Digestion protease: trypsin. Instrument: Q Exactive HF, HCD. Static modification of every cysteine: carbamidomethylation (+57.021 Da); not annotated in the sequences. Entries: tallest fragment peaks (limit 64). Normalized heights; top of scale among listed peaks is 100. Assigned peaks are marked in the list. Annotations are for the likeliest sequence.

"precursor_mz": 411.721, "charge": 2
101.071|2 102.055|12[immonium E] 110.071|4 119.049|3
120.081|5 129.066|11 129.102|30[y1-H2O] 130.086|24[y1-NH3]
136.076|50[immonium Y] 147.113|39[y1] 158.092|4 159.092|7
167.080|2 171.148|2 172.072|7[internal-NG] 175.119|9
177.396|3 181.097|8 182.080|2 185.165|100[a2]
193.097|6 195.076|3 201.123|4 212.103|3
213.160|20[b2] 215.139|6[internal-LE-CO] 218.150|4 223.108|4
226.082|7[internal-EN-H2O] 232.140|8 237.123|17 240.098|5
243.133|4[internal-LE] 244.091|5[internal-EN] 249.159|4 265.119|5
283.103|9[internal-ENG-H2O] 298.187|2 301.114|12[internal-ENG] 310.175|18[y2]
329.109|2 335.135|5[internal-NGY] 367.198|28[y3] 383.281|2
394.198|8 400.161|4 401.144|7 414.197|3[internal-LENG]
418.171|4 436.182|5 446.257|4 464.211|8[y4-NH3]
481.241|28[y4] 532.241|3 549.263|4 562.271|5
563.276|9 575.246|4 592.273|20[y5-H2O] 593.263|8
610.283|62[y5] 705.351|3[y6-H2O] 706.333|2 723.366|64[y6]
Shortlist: {"VLENGYK": 0.99}
Modifications: none
Bonds covered: 6 of 6
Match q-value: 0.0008
Order taken from the database: none